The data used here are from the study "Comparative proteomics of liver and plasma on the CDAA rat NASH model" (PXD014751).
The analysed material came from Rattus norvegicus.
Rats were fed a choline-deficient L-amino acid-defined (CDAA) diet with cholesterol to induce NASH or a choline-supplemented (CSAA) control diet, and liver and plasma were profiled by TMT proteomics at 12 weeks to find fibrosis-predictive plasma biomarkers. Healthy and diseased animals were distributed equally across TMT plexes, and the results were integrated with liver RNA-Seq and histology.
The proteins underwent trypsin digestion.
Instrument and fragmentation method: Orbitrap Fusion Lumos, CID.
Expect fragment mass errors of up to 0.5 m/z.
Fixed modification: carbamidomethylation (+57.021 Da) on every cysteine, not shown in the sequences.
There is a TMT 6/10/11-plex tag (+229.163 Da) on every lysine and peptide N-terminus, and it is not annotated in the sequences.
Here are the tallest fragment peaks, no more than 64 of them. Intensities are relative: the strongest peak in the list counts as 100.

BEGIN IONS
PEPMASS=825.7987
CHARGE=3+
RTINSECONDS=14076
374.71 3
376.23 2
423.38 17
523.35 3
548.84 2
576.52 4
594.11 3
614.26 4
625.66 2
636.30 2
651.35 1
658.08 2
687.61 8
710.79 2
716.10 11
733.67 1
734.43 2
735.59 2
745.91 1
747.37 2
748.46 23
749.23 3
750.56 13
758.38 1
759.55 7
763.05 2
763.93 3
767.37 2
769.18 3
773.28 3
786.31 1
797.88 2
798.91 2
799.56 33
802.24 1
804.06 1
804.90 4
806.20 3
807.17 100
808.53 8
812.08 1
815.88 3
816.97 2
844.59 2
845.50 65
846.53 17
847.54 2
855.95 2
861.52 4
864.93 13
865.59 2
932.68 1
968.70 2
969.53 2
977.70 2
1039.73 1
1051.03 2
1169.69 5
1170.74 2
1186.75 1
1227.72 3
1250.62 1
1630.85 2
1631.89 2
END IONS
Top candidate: DIDLSPVTVGFGSIPPQFK
Estimated probability: 99%
Chemical formula: C110[13C]8H185N23[15N]2O32
Monoisotopic mass: 2474.3827 Da
Share of listed intensity explained: 71%
Cleavages seen: 9 of 18
Source protein: Cytochrome P450 2E1 (Cyp2e1, P05182)
Location: 468-486
Residues whose order the peaks leave open: D1-S5, P6-V9, G10-F11, P16-Q17
Peak identities: 523.35 [y2], 748.46 [y4], 374.71 [y4^2+], 845.50 [y5], 423.38 [y5^2+], 773.28 [b5], 1169.69 [b9], 687.61 [b11^2+], 716.10 [b12^2+], 759.55 [b13^2+], 1630.85 [b14], 815.88 [b14^2+], 864.93 [b15^2+], 1051.03 [b18^2+], 576.52 [b9-H2O^2+], 750.56 [b13-H2O^2+], 807.17 [b14-H2O^2+], 846.53 [y5 isotope], 1170.74 [b9 isotope], 1631.89 [b14 isotope]